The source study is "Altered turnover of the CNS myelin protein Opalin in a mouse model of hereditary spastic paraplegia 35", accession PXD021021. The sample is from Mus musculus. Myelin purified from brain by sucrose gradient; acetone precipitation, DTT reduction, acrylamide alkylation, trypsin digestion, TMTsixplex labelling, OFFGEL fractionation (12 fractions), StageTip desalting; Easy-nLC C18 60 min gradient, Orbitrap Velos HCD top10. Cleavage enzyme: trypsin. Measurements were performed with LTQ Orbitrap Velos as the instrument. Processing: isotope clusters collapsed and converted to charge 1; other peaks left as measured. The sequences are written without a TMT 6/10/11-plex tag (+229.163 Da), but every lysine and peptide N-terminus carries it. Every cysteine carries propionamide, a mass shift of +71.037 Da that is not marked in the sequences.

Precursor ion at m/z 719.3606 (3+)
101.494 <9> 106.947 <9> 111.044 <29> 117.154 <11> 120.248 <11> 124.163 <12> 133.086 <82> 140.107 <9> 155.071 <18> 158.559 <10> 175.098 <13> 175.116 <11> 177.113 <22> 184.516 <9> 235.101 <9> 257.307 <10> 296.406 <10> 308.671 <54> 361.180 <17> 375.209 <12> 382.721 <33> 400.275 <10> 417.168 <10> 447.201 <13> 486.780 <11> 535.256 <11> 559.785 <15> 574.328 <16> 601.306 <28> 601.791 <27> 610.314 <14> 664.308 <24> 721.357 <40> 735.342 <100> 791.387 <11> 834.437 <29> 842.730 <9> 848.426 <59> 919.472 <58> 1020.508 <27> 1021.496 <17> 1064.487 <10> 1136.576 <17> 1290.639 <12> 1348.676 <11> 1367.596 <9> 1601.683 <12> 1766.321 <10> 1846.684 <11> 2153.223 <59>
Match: AVCM(+15.99)LSNTTAIAEAW(+31.99)AR, probability 0.85 or another sequence or form, probability 0.15
Modified residues: oxidation on M4 and dioxidation on W15 | Formula: C88[13C]4H151N24[15N]O30S2 | Residues the ladder does not order: A1-V2, S6-T8, A14-A16
Fragment matches: 175.116 -> y1, 535.256 -> y4, 664.308 -> y5, 735.342 -> y6, 848.426 -> y7, 919.472 -> y8, 1020.508 -> y9, 400.275 -> b2, 574.328 -> b3, 721.357 -> b4, 834.437 -> b5, 1136.576 -> b8, 447.201 -> y3-NH3, 1290.639 -> b10-H2O